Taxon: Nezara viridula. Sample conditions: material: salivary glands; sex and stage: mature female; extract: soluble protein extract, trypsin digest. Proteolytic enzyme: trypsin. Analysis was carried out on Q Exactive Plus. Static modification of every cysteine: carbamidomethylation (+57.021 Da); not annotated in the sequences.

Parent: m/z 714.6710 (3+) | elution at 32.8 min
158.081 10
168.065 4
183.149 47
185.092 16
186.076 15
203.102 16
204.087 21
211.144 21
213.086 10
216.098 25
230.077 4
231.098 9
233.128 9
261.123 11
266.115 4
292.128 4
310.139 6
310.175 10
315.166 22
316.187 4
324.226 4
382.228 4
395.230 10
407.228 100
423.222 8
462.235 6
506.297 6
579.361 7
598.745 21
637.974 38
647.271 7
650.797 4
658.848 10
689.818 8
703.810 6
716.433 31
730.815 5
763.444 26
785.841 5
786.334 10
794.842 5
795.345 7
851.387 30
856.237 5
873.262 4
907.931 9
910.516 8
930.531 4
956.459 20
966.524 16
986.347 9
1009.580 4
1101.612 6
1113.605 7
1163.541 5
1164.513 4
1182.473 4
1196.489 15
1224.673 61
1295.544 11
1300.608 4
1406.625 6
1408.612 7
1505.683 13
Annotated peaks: 310.175 [y2 +YK]; 407.228 [y3 +P]; 506.297 [y4 +V]; 716.433 [y6 +PL]; 1163.541 [y10]; 1300.608 [y11 +H]; 650.797 [y11++]; 730.815 [y12++ +C]; 794.842 [y13++ +Q]; 851.387 [y14++ +I]; 907.931 [y15++ +I]; 956.459 [y16++ +P]; 637.974 [y16+++]; 231.098 [b2 +ET]; 785.841 [y13-H2O++]; 786.334 [y13-NH3++]; 213.086 [b2-H2O]; 310.139 [b3-H2O]; 423.222 [b4-H2O]; 647.271 [b11-H2O++]; 203.102 [a2]; 324.226 [internal PII]; 795.345 [y13++ isotope]
Best match: ETPIIQCHGDCDPLVPYK
Conf.: very high, 99%
Mods: only the fixed ones
Molecular formula: C93H144N24O30S2
Calculated mass: 2140.9922 Da
Intensity explained: 41%
Bonds covered: 11 of 17
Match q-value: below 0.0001
Measured neutral mass: 2140.991 Da